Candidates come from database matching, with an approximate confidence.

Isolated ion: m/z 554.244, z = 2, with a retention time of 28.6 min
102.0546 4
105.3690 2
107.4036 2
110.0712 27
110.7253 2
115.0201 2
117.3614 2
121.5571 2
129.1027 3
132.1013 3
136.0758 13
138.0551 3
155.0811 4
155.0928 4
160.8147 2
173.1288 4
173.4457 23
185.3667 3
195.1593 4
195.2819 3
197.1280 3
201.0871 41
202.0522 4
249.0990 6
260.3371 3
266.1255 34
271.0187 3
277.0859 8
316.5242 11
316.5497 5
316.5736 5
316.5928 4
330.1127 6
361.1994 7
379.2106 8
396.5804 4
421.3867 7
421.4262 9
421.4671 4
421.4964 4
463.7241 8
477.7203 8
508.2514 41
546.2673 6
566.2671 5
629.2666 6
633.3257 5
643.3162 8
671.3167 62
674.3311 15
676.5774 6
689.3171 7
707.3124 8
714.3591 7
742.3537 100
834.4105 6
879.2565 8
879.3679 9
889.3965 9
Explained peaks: 266.1255 b2, 379.2106 b3, 508.2514 b4, 671.3167 b5, 742.3537 b6, 889.3965 b7, 201.0871 y2-H2O, 249.0990 b2-NH3, 361.1994 b3-H2O, 714.3591 a6, 277.0859 int. M(ox)E, 102.0546 E immonium, 110.0712 H immonium, 136.0758 Y immonium
Interpretation: HQIEYAM(ox)EA
ID confidence: 0.99
Modifications: oxidation on M7 | Molecular formula: C47H70N12O17S | Monoisotopic mass: 1106.4703 Da | Matched intensity: 60% | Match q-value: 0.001 | Protein match: Proteasome subunit alpha type-1 (PSMA1, P25786) | Protein positions: 20-28 | Precursor neutral mass: 1106.473 Da | Stretches of unproven order: H1-Q2, E8-A9

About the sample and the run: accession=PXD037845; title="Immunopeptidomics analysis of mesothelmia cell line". The biological source of the sample is Homo sapiens. The peptides went into the measurement without being digested by a protease. Instrument of acquisition: Orbitrap Fusion.